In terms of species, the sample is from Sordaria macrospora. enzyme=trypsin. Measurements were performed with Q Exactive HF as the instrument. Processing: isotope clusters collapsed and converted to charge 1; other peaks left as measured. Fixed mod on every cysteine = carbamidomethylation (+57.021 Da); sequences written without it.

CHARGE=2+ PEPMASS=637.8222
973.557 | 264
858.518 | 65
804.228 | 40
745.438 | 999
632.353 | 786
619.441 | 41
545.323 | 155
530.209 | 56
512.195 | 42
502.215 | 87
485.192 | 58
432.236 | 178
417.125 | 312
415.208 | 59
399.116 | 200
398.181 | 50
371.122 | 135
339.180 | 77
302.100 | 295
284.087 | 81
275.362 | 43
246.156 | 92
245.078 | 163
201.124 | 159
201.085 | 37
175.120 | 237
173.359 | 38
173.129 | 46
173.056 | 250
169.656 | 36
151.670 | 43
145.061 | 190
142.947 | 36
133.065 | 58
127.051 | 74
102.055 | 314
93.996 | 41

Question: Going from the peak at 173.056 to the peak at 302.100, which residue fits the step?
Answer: Peak-to-peak difference 129.044; matches glutamate (E), residue mass 129.043.

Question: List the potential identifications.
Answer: N(+0.98)GEDILSIWAR
Confidence: 99%

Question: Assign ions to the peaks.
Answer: 102.055 imm E | 145.061 a2 | 173.056 b2 | 173.129 LS-CO internal | 175.120 y1 | 201.124 LS internal | 245.078 ED internal | 246.156 y2 | 284.087 b3-H2O | 302.100 b3 | 399.116 b4-H2O | 415.208 y3-NH3 | 417.125 b4 | 432.236 y3 | 502.215 a5 | 512.195 b5-H2O | 530.209 b5 | 545.323 y4 | 632.353 y5 | 745.438 y6 | 858.518 y7 | 973.557 y8

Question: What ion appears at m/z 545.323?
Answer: The signal at m/z 545.323 corresponds to y4, namely the last 4 residues (IWAR), charge 1+.

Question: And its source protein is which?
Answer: Uncharacterized protein (SMACR_07065, A0A8S8ZYJ4), residues 273 to 283.

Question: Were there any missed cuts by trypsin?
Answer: Zero missed sites.

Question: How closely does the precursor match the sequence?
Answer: Theory gives m/z 637.8224; the error is then -0.3 ppm.